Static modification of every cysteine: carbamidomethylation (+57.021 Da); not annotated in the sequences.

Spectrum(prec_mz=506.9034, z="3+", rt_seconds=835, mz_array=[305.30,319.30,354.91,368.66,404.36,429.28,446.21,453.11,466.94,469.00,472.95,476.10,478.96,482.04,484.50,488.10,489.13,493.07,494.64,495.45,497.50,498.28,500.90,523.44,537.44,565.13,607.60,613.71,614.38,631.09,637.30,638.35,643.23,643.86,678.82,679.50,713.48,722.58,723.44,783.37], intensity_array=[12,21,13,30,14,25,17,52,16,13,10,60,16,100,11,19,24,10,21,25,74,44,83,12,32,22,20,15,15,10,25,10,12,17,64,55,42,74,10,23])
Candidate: HRDEVVAEHPDASG - 99%
Cleavages seen: 8 of 13
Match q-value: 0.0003
Order not fixed by the main ion series: H1-V5, P10-D11
Peak labels: 319.30 (b5++); 368.66 (b6++); 404.36 (b7++); 446.21 (y5+); 453.11 (b12+++); 469.00 (b8++); 482.04 (b13+++); 500.90 (prec-H2O+++); 537.44 (b9++); 637.30 (b5+); 638.35 (b5+ iso1); 643.23 (b11++); 678.82 (b12++); 713.48 (b13-H2O++); 722.58 (b13++); 783.37 (y8+)

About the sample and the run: The sample: run type: standard; material: synthetic tryptic peptide pool. Tandem mass spectra were obtained on Orbitrap Fusion ETD by means of CID fragmentation. Fragments were measured at unit resolution, so match them within 0.5 m/z. Material: synthetic peptides.